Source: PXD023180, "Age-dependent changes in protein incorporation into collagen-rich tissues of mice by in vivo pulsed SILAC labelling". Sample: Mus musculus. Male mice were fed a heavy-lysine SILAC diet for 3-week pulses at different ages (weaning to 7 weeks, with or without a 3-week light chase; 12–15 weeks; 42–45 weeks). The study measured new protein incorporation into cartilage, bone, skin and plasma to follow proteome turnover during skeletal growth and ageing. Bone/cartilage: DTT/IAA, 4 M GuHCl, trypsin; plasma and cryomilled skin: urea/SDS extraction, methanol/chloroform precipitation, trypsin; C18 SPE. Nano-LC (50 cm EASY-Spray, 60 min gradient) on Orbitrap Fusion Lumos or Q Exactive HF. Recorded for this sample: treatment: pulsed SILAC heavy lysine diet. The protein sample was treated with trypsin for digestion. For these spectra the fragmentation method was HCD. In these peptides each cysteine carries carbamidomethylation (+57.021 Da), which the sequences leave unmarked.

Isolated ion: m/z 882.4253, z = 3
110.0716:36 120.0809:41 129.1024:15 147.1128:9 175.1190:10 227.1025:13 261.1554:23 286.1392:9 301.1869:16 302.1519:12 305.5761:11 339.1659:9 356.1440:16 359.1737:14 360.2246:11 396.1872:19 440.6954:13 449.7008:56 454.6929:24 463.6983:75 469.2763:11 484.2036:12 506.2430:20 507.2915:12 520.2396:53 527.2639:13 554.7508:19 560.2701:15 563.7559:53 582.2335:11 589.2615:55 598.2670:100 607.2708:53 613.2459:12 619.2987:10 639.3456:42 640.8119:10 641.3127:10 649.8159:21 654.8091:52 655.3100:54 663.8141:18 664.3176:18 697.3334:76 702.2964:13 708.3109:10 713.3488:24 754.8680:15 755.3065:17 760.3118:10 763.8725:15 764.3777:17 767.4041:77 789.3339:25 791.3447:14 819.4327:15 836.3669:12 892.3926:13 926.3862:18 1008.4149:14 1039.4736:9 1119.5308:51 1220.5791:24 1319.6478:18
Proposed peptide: CREQQSHLSSIVTPEEQEFVNK
Confidence: 0.99
Other contenders: -
Modifications: only the fixed ones; Molecular formula: C111H177N33O40S; Monoisotopic mass: 2644.2551 Da; Cleavages seen: 13 of 21
Peak labels: [(147.11, "y1"), (261.16, "y2"), (360.22, "y3"), (507.29, "y4"), (1119.53, "y9"), (560.27, "y9^2"), (1220.58, "y10"), (1319.65, "y11"), (702.30, "b5"), (789.33, "b6"), (926.39, "b7"), (463.70, "b7^2"), (1039.47, "b8"), (520.24, "b8^2"), (563.76, "b9^2"), (607.27, "b10^2"), (663.81, "b11^2"), (713.35, "b12^2"), (763.87, "b13^2"), (129.10, "y1-H2O"), (454.69, "b7-H2O^2"), (554.75, "b9-H2O^2"), (598.27, "b10-H2O^2"), (654.81, "b11-H2O^2"), (754.87, "b13-H2O^2"), (227.10, "int PE"), (356.14, "int PEE"), (484.20, "int PEEQ"), (613.25, "int PEEQE"), (760.31, "int PEEQEF"), (110.07, "H immonium"), (120.08, "F immonium"), (655.31, "b11-H2O^2 iso1"), (664.32, "b11^2 iso1"), (764.38, "b13^2 iso1")]